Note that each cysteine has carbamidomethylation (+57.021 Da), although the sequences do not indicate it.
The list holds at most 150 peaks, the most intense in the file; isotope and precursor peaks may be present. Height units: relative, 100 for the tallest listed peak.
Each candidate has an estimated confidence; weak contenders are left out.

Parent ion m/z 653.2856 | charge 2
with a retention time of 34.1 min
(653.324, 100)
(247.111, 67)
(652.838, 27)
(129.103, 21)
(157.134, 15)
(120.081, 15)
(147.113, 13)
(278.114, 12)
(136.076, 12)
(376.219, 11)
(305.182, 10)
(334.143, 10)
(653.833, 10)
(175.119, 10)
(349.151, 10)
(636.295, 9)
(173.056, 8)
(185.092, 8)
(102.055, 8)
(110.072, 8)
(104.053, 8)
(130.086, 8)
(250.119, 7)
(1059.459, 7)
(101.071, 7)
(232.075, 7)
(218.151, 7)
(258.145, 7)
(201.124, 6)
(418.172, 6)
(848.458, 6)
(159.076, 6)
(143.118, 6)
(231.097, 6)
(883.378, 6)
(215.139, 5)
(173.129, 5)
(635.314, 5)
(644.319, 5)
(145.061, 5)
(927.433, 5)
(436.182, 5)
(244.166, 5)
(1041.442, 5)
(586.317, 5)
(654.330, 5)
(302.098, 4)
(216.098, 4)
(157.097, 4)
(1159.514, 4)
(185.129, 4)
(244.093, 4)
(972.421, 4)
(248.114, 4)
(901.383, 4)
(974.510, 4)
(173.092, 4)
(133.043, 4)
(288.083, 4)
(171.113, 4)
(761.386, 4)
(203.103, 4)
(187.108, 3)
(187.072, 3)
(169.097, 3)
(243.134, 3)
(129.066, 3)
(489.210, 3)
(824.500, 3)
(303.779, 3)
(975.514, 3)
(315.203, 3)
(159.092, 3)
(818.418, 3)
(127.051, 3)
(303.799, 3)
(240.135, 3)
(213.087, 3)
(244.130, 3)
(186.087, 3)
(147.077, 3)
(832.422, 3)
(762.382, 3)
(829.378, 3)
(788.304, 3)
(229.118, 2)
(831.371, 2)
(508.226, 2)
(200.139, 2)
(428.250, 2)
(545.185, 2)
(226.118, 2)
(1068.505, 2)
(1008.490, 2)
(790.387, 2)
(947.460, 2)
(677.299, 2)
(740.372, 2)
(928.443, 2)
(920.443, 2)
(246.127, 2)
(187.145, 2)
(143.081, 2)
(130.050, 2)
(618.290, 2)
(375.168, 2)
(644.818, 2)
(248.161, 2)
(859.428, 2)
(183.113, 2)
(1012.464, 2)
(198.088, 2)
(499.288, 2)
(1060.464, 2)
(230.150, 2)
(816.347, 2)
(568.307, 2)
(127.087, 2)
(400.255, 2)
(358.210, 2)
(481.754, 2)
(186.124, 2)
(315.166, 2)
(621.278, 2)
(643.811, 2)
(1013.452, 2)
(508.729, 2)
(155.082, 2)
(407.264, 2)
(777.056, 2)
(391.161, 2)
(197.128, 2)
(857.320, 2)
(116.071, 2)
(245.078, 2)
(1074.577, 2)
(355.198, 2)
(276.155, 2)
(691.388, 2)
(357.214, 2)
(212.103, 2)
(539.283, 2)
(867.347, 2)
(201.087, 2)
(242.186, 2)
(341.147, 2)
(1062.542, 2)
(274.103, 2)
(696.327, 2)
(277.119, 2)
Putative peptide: GDDGEADKLASPM
Est. probability: 99%
Could also be: nothing close
PTMs: none | Chemical formula: C52H84N14O23S | Calculated monoisotopic mass: 1304.5554 Da | Precursor mass error: +0.9 ppm | Neutral mass: 1304.557 Da | Cleavage: one end was not made by the enzyme | Residues the ladder does not order: G1-D2, G4-E5, D7-K8, P12-M13
What each peak is:
imm(E): 102.055
imm(M): 104.053
a2: 145.061
b2: 173.056
y2: 247.111
y2 M+1: 248.114
b3: 288.083
DGE internal: 302.098
y6-NH3++: 315.166
y3: 334.143
DKL internal: 357.214
KLAS internal: 400.255
ADKL internal: 428.250
b6: 545.185
y7: 761.386
b8: 788.304
y8: 832.422
b9-H2O: 883.378
b9: 901.383
b10: 972.421
b11-H2O: 1041.442
b11: 1059.459
b11 M+1: 1060.464

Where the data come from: organism=Actinia fragacea. SDT lysis with sonication (tissues homogenised), FASP with trypsin digestion, C18 desalting; nano-LC-MS/MS on PepMap C18 column, Q Exactive HF, positive mode, data-dependent top-15 acquisition. The sample: extract: SDT buffer protein extract, trypsin digest. The sample was digested using trypsin. Acquired on Q Exactive HF with HCD.